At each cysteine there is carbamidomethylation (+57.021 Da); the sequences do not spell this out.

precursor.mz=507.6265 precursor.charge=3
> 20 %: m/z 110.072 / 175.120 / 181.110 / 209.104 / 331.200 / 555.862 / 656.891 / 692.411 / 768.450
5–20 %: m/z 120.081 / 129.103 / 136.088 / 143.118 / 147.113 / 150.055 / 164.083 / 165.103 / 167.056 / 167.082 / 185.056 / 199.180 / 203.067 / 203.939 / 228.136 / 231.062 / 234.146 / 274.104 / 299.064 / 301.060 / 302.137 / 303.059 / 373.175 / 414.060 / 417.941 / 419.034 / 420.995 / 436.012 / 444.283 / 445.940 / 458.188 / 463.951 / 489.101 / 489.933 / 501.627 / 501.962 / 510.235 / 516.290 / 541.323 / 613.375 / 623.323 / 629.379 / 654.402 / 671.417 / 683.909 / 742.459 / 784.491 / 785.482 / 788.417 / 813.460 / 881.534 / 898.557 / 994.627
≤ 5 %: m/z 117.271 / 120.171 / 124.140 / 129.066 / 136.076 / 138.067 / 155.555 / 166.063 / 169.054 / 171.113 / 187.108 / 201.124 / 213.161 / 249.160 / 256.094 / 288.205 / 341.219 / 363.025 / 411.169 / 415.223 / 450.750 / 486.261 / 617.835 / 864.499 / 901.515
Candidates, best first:
  HASDVLLNLNRLR (confidence 0.99)
Theoretical neutral mass: 1519.8583 Da
Mass error: -0.4 ppm
Matched intensity: 61%
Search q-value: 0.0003
Taxon: Homo sapiens
Neutral mass: 1519.858 Da
Fragment assignments:
110.072	immonium H
175.120	y1
181.110	a2
185.056	int. SD-H2O
203.067	int. SD
209.104	b2
213.161	int. VL
228.136	int. LN
256.094	int. ASD-H2O
274.104	int. ASD
288.205	y2
302.137	int. SDV
341.219	int. LLN
373.175	int. ASDV
411.169	b4
415.223	int. SDVL
501.627	precursor-H2O 3+
501.962	precursor-H2O 3+ isotope
510.235	b5
541.323	y4-NH3
555.862	y9 2+
613.375	y10 2+
623.323	b6
654.402	y5-NH3
656.891	y11 2+
692.411	y12 2+
768.450	y6-NH3
785.482	y6
881.534	y7-NH3
898.557	y7
994.627	y8-NH3

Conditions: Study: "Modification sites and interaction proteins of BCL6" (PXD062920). Sample origin: Homo sapiens. The sample: material: BCL6 immunocomplex gel band; extract: BCL6 immunoprecipitation, in-gel trypsin digest; treatment: bait: BCL6. Peptides were produced with trypsin as the protease. Fragmentation by HCD; spectra measured on Orbitrap Fusion Lumos.